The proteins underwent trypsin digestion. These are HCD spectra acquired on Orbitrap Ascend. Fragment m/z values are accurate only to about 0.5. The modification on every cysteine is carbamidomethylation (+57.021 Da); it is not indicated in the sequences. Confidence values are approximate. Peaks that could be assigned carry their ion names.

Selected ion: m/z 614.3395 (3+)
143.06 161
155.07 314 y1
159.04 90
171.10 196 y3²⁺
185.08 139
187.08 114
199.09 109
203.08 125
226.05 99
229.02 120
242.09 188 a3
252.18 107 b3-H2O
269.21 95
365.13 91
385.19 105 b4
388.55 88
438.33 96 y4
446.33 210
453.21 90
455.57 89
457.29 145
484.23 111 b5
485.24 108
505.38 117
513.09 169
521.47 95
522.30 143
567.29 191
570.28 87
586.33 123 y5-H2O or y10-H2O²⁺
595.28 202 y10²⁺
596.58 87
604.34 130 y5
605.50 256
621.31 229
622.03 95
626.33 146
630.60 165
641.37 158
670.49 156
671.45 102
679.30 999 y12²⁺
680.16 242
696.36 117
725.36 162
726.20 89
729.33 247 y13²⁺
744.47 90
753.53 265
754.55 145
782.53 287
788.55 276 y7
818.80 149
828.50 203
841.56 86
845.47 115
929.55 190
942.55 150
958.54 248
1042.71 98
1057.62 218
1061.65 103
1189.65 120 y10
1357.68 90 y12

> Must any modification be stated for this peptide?
Yes, a heavy SILAC label on R13 and a heavy SILAC label on K17.

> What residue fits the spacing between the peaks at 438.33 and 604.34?
Measured gap 166.01 versus residue mass 166.11: a match to arginine (R) with a heavy SILAC label.

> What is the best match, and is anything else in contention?
GVLDVPACQIAIR[Label:13C(6)15N(4)]PEGK[Label:13C(6)15N(2)] - 98%

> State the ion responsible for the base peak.
The ion observed at m/z 679.30 is y12²⁺. It represents the last 12 residues (PACQIAIRPEGK), charge 2+.

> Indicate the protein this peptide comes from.
1-phosphatidylinositol 4,5-bisphosphate phosphodiesterase gamma-1 (PLCG1, P19174), residues 874 to 890.

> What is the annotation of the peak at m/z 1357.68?
m/z 1357.68: y12, the last 12 residues (PACQIAIRPEGK), charge 1+.